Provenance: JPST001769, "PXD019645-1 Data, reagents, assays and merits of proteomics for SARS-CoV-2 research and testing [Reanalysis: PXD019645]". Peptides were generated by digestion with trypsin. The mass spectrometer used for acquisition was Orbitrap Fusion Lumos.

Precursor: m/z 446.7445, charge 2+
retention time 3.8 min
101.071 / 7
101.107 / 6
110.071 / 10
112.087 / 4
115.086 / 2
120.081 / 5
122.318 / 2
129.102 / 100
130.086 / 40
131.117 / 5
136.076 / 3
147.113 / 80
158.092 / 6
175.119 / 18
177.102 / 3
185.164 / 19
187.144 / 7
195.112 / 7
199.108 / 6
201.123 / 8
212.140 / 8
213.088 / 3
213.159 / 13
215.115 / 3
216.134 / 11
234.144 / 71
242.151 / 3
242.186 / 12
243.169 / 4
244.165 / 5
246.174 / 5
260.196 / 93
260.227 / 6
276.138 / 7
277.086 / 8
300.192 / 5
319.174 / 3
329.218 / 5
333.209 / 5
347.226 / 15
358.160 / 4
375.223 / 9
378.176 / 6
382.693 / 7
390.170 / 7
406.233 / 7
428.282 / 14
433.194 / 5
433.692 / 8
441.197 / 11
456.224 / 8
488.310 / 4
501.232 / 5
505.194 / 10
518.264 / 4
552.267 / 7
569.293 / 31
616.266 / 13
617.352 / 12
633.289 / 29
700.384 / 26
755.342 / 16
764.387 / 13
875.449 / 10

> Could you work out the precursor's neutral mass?
The m/z less the proton mass (1.00728), all multiplied by 2, is 891.474 Da.

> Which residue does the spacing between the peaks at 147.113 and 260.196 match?
The distance between the peaks is 113.083, which fits the residue mass of leucine or isoleucine (L/I), 113.084.

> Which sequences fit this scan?
1) KM[Oxidation]EIDLK | 99%

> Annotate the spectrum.
101.107 a1 | 129.102 y1-H2O | 130.086 y1-NH3 | 147.113 y1 | 212.140 b2-CH4SO | 242.186 y2-H2O | 243.169 y2-NH3 | 260.196 y2 | 276.138 b2 | 358.160 internal EID | 375.223 y3 | 382.693 y6^2+ | 390.170 internal M[Oxidation]EI | 488.310 y4 | 501.232 b4-NH3 | 505.194 internal M[Oxidation]EID | 518.264 b4 | 569.293 b5-CH4SO | 616.266 b5-NH3 | 617.352 y5 | 633.289 b5 | 700.384 y6-CH4SO | 764.387 y6

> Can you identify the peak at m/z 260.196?
You are looking at y2 at m/z 260.196, which corresponds to the last 2 residues (LK), charge 1+.